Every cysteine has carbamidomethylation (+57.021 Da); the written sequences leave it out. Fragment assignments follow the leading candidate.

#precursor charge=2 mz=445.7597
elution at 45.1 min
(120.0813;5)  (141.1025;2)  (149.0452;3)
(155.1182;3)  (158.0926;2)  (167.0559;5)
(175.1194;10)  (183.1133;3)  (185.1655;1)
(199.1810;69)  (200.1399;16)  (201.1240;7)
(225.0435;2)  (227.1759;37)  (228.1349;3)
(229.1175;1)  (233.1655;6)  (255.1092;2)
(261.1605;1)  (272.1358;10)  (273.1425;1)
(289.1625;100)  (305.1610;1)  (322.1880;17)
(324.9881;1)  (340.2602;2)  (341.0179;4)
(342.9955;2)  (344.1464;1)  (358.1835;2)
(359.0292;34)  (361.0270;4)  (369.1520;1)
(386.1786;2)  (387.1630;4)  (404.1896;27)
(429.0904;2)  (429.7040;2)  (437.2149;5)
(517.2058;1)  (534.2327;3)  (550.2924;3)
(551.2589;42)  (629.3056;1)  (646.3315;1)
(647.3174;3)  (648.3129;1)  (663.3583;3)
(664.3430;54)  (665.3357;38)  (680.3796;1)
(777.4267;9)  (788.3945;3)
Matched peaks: 175.1194 -> y1 +R | 289.1625 -> y2 +N | 404.1896 -> y3 +N[+0.9840] | 551.2589 -> y4 +F | 664.3430 -> y5 +L | 777.4267 -> y6 +L | 227.1759 -> b2 +LL | 340.2602 -> b3 +L | 158.0926 -> y1-NH3 | 272.1358 -> y2-NH3 | 386.1786 -> y3-H2O | 387.1630 -> y3-NH3 | 534.2327 -> y4-NH3 | 647.3174 -> y5-NH3 | 199.1810 -> a2 | 233.1655 -> int(LF-CO) | 261.1605 -> int(LF) | 120.0813 -> immonium F
Ranked matches:
1) LLLFN[+0.9840]NR, probability 99%
Modified residues: deamidation on N5
Calculated monoisotopic mass: 889.5022 Da
Error: +3.0 ppm
Share of listed intensity explained: 69%
Backbone bonds with an ion: 6 of 6
Order not shown by the fragments: none

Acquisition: Species sampled: Homo sapiens. The sample was digested using trypsin. Method used for fragmentation: HCD.